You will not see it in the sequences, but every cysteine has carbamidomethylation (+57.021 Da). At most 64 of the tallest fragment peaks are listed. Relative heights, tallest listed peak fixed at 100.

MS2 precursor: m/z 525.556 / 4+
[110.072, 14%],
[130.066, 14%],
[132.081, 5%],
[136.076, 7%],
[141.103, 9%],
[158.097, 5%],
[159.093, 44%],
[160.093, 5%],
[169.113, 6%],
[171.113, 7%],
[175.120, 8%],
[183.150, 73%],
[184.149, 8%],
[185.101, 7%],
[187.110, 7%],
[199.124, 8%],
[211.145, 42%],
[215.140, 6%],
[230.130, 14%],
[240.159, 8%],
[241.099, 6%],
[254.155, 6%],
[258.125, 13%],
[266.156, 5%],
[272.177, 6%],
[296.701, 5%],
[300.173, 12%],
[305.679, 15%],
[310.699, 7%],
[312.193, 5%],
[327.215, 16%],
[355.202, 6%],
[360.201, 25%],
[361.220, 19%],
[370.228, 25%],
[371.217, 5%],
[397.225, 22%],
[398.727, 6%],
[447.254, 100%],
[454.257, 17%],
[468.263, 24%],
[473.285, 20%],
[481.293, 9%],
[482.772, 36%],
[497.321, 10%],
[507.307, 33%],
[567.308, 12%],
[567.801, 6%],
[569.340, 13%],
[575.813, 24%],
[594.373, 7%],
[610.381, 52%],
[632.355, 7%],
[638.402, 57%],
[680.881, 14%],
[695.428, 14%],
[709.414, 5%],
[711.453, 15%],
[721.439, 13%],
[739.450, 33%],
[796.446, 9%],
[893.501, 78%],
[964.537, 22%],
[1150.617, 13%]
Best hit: RGLPTITPLWAPSVHIGQR [99%]
Modifications: none
Molecular formula: C96H155N29O24
Calculated monoisotopic mass: 2098.1800 Da
From protein: Metalloendopeptidase (ASTL, A0AAA9SZV8)
Position in protein: 245-263
Protein's organism: Bos taurus
Neutral mass: 2098.195 Da
Ions assigned:
- 447.25: y8^2
- 893.50: y8
- 183.15: int LP-CO
- 638.40: b6
- 159.09: immonium W
- 211.15: int LP
- 482.77: y9^2
- 739.45: b7
- 507.31: b5-H2O
- 370.23: b7^2
- 360.20: y3
- 468.26: int PLWA
- 575.81: y10^2
- 964.54: y9
- 397.23: int PLW
- 473.29: y4
- 361.22: b7-H2O^2
- 454.26: y12^3
- 327.22: b3
- 305.68: y5^2
- 711.45: a7
- 230.13: int WA-CO
- 680.88: y12^2
- 110.07: immonium H
- 1150.62: y10
- 721.44: b7-H2O
- 258.13: int WA
- 300.17: int LW
- 796.45: y7
- 175.12: y1
- 310.70: b6-H2O^2
- 632.36: y11^2
- 171.11: int GL
- 187.11: int SV
- 355.20: int APSV
- 254.16: b5-H2O^2
- 272.18: int LW-CO
- 398.73: y7^2
- 215.14: int TI
- 312.19: int LPT
- 709.41: y6
- 266.16: y7^3

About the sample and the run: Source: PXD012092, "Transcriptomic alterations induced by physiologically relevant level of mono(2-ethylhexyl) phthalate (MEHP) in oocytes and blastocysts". organism=Bos taurus. Sample conditions: material: in vitro matured oocytes (pool of 200). The protease used was trypsin. The experiment used Q Exactive as its mass spectrometer.